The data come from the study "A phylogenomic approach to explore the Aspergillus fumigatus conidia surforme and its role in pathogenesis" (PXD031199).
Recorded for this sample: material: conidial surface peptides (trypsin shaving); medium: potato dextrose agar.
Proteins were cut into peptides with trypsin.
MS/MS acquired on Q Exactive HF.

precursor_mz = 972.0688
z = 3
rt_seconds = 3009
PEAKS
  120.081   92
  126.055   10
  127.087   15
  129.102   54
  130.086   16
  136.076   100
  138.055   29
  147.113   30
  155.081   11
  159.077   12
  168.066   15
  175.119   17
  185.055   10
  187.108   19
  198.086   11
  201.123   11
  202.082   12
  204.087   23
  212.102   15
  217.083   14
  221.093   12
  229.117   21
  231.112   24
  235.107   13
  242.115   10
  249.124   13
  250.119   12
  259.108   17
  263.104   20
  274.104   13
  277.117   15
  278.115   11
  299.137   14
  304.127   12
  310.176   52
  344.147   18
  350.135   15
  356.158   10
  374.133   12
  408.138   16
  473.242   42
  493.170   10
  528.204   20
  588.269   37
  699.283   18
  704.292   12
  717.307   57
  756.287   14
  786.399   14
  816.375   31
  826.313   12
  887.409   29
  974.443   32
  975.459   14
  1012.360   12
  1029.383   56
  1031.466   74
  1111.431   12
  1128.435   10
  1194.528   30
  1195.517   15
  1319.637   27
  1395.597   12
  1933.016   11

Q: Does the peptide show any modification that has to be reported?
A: No, none to report.

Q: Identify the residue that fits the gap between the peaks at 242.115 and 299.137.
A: Difference 57.022, in line with glycine (G) (residue mass 57.021).

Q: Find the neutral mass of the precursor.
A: Computed: 2913.185 Da. Method: (m/z − 1.00728) × 3.

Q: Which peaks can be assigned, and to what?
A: 147.113: y1 +K; 310.176: y2 +Y; 473.242: y3 +Y; 588.269: y4 +D; 717.307: y5 +E; 816.375: y6 +V; 887.409: y7 +A; 974.443: y8 +S; 1031.466: y9 +G; 1194.528: y10 +Y; 1395.597: y12 +SN; 155.081: b2 +GP; 242.115: b3 +S; 299.137: b4 +G; 528.204: b6 +ND; 756.287: b9 +GGN; 1029.383: b12 +SAD; 129.102: y1-H2O; 130.086: y1-NH3; 1012.360: b12-NH3; 1111.431: b13-NH3; 127.087: a2; 159.077: internal SA; 201.123: internal VE-CO; 202.082: internal NS; 221.093: internal YG; 229.117: internal VE; 235.107: internal FD-CO; 249.124: internal EF-CO; 250.119: internal NY-CO; 259.108: internal EF-H2O; 263.104: internal FD; 274.104: internal SAD; 277.117: internal EF; 278.115: internal NY; 344.147: internal DVE; 350.135: internal FDS; 356.158: internal PSGN; 374.133: internal SGND; 408.138: internal EDY; 120.081: imm F; 136.076: imm Y

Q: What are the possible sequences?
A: GPSGNDGGNSADVEFDSNYGSAVEDYYK, 99%

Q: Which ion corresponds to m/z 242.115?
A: m/z: 242.115 | Ion: b3 | Description: the first 3 residues (GPS), charge 1+

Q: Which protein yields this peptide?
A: GPI anchored protein, putative (NFIA_106410, A1CX01, Neosartorya fischeri), residues 512 to 539.

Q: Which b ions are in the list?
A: b2, b3, b4, b6, b9 and b12.

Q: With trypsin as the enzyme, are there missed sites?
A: It has none.